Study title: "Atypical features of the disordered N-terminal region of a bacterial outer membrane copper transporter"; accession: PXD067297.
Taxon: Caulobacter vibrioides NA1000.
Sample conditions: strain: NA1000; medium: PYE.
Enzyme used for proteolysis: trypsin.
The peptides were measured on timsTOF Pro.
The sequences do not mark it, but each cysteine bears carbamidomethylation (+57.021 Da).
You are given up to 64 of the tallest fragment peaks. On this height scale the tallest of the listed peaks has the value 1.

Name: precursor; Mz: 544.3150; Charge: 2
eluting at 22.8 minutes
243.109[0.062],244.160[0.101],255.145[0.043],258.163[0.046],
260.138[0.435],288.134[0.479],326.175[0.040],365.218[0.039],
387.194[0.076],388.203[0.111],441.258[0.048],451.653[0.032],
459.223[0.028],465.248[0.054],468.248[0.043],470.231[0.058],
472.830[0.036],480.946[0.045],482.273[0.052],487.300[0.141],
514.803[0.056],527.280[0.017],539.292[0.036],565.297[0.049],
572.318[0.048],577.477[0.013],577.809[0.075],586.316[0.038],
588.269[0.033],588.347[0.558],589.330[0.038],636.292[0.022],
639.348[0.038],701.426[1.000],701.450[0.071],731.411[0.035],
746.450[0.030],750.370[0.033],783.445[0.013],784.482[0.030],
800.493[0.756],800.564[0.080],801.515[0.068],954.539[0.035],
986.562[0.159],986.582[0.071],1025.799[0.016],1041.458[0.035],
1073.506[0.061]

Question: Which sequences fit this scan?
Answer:
1. TWVITSKPR (99%)

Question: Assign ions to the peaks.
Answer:
487.300: y4
588.347: y5
701.426: y6
800.493: y7
986.582: y8
288.134: b2
255.145: y2-NH3
482.273: b4-H2O
260.138: a2

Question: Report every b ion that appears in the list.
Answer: b2.

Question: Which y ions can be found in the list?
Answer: y4, y5, y6, y7 and y8.

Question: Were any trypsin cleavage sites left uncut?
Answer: It has none.

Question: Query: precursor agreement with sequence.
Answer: The calculated value is m/z 544.3166, and the resulting error is -2.9 ppm.